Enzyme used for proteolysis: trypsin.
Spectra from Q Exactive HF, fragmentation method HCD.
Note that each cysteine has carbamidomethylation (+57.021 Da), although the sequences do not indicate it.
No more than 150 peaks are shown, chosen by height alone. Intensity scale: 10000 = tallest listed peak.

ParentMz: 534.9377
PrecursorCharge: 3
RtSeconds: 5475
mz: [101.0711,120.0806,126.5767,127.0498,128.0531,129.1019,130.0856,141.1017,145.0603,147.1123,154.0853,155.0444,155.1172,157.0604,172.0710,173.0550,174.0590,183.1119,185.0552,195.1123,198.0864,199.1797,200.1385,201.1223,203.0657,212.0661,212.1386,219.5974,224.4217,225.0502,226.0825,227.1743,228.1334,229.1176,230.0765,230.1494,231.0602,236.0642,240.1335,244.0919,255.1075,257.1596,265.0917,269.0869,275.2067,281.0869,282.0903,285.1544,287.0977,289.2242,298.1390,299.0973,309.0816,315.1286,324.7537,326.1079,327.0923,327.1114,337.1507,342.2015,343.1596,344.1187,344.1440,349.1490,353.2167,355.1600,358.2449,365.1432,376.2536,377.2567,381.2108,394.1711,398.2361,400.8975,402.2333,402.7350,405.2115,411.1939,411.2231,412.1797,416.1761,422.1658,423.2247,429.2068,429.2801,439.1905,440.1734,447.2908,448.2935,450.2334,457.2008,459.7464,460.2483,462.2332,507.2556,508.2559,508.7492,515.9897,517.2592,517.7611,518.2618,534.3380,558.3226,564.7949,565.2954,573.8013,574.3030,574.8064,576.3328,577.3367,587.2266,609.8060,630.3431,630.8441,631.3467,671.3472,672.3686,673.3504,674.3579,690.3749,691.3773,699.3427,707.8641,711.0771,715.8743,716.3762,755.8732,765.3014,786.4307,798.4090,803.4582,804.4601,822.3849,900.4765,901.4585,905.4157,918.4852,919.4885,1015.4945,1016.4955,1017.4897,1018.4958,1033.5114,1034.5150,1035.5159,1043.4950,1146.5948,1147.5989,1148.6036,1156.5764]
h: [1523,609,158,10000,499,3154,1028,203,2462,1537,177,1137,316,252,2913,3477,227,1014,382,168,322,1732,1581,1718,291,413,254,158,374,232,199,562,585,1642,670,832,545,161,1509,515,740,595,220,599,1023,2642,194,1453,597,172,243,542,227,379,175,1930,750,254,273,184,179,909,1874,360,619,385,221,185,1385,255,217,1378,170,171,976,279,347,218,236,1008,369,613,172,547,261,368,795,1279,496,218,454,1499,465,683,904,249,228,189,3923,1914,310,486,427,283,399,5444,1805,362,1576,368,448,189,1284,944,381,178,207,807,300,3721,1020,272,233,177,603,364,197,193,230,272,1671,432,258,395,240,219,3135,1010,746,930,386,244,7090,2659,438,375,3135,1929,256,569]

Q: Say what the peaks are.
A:
* 147.1123 = y1+ +K
* 275.2067 = y2+ +K
* 376.2536 = y3+ +T
* 447.2908 = y4+ +A
* 576.3328 = y5+ +E
* 690.3749 = y6+ +N
* 803.4582 = y7+ +L
* 402.2333 = y7++
* 918.4852 = y8+ +D
* 459.7464 = y8++
* 1033.5114 = y9+ +D
* 517.2592 = y9++
* 1146.5948 = y10+ +L
* 573.8013 = y10++
* 630.3431 = y11++ +I
* 715.8743 = y13++ +GN
* 173.0550 = b2+ +GD
* 230.0765 = b3+ +G
* 344.1187 = b4+ +N
* 457.2008 = b5+ +I
* 129.1019 = y1-H2O+
* 130.0856 = y1-NH3+
* 358.2449 = y3-H2O+
* 429.2801 = y4-H2O+
* 558.3226 = y5-H2O+
* 672.3686 = y6-H2O+
* 673.3504 = y6-NH3+
* 786.4307 = y7-NH3+
* 900.4765 = y8-H2O+
* 901.4585 = y8-NH3+
* 1015.4945 = y9-H2O+
* 508.7492 = y9-NH3++
* 564.7949 = y10-H2O++
* 155.0444 = b2-H2O+
* 212.0661 = b3-H2O+
* 326.1079 = b4-H2O+
* 327.0923 = b4-NH3+
* 439.1905 = b5-H2O+
* 440.1734 = b5-NH3+
* 145.0603 = a2+
* 429.2068 = a5+
* 172.0710 = internal GN
* 199.1797 = internal IL-CO
* 200.1385 = internal NI-CO
* 201.1223 = internal LD-CO
* 203.0657 = internal DD-CO
* 212.1386 = internal TK-H2O
* 226.0825 = internal NE-H2O
* 227.1743 = internal IL
* 228.1334 = internal NI
* 229.1176 = internal LD
* 230.1494 = internal TK
* 231.0602 = internal DD
* 244.0919 = internal NE
* 285.1544 = internal GNI
* 287.0977 = internal DGN
* 315.1286 = internal NEA
* 342.2015 = internal ILD
* 343.1596 = internal DLN
* 344.1440 = internal LDD
* 398.2361 = internal GNIL
* 416.1761 = internal NEAT
* 174.0590 = b2+ isotope
* 327.1114 = b4-H2O+ isotope
* 377.2567 = y3+ isotope
* 402.7350 = y7++ isotope
* 448.2935 = y4+ isotope
* 460.2483 = y8++ isotope
* 517.7611 = y9++ isotope
* 518.2618 = y9++ 2nd isotope
* 574.3030 = y10++ isotope
* 574.8064 = y10++ 2nd isotope
* 577.3367 = y5+ isotope
* 630.8441 = y11++ isotope
* 631.3467 = y11++ 2nd isotope
* 674.3579 = y6-NH3+ isotope
* 691.3773 = y6+ isotope
* 716.3762 = y13++ isotope
* 804.4601 = y7+ isotope
* 919.4885 = y8+ isotope
* 1016.4955 = y9-H2O+ isotope
* 1034.5150 = y9+ isotope
* 1035.5159 = y9+ 2nd isotope
* 1147.5989 = y10+ isotope
* 1148.6036 = y10+ 2nd isotope

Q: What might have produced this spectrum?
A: {"GDGNILDDLNEATKK": "99%"}

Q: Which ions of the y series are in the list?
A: y1, y2, y3, y4, y5, y6, y7, y8, y9, y10, y11 and y13.

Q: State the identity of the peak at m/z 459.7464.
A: The signal at m/z 459.7464 is annotated y8++: the last 8 residues (DLNEATKK), charge 2+.

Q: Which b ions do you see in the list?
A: b2, b3, b4 and b5.